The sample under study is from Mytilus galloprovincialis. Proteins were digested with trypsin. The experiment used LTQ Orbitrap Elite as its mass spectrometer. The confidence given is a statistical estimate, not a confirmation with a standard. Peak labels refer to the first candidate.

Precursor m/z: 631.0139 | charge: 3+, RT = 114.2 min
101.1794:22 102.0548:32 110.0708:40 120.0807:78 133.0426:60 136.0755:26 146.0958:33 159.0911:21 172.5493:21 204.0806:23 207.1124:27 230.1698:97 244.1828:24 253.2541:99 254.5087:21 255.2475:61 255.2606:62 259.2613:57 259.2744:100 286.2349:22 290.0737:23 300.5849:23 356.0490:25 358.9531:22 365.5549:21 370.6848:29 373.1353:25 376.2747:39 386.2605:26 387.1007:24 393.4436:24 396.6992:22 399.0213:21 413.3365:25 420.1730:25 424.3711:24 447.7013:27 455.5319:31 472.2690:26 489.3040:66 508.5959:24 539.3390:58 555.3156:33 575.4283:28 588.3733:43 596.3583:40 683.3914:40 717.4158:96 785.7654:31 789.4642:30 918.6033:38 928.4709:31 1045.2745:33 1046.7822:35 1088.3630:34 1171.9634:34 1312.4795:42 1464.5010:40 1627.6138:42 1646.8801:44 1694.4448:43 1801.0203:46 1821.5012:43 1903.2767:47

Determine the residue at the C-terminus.
That is lysine (K).

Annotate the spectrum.
Imm-E	102.05
Imm-F	120.08
Imm-C(cam)	133.04
Imm-Y	136.08
cleaved tag	230.17
y1	376.27
b2	489.30
y2	539.34
b3	588.37
y3	596.36
y4	683.39
b4	717.42

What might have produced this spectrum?
MK(tmt)VELC(cam)AFSGYK(tmt)
Posterior probability: 99%
Competing matches: none in contention

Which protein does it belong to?
Large ribosomal subunit protein eL24 (MGAL_10B009541, A0A8B6C757), residues 1 to 12.